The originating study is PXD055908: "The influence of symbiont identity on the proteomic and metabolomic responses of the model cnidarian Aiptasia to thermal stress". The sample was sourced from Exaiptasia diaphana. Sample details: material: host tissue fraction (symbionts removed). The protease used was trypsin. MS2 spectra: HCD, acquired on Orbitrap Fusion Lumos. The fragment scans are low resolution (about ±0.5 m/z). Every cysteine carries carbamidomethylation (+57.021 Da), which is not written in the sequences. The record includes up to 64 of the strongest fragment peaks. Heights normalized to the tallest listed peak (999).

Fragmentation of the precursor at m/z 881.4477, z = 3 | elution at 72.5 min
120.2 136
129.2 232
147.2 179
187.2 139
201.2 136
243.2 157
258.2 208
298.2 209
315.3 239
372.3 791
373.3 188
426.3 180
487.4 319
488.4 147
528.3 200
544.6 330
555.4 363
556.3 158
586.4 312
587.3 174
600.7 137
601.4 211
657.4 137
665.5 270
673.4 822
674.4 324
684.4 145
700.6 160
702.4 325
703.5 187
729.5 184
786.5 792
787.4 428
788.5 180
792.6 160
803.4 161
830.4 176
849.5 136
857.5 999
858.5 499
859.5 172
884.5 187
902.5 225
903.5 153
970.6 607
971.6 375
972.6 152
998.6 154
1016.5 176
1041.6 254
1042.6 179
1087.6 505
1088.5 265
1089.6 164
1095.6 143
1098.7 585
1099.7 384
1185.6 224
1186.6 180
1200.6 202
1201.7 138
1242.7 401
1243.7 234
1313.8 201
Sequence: AGEPAEFTVNALEAGSGALALSVDGPAK
P(correct): 0.99
Modified residues: none
Calculated monoisotopic mass: 2641.3235 Da
Bond coverage: 24 of 27
Source protein: Calponin-homology (CH) domain-containing protein (A0A913WYH0)
Position in protein: 3057-3084
Neutral mass: 2641.321 Da
What each peak is:
imm F 120.2
b(2)+ 129.2
y(1)+ 147.2
y(2)-NH3+ 201.2
b(3)+ 258.2
y(3)-NH3+ 298.2
y(3)+ 315.3
y(4)+ 372.3
y(4)+ isotope 373.3
b(5)+ 426.3
y(5)+ 487.4
b(6)+ 555.4
b(6)+ isotope 556.3
y(6)+ 586.4
y(15)++ 657.4
b(13)++ 665.5
y(7)+ 673.4
y(7)+ isotope 674.4
b(7)-H2O+ 684.4
b(7)+ 702.4
b(7)+ isotope 703.5
b(15)++ 729.5
y(8)+ 786.5
y(8)+ isotope 787.4
b(17)-H2O++ 792.6
b(8)+ 803.4
y(9)+ 857.5
y(9)+ isotope 858.5
b(9)-H2O+ or b(19)-H2O++ 884.5
b(9)+ 902.5
b(9)+ isotope 903.5
y(10)+ 970.6
y(10)+ isotope 971.6
b(10)-H2O+ 998.6
b(10)+ 1016.5
y(11)+ 1041.6
y(11)+ isotope 1042.6
b(11)+ 1087.6
b(11)+ isotope 1088.5
y(12)+ 1098.7
y(12)+ isotope 1099.7
y(13)+ 1185.6
y(13)+ isotope 1186.6
b(12)+ 1200.6
b(12)+ isotope 1201.7
y(14)+ 1242.7
y(14)+ isotope 1243.7
y(15)+ 1313.8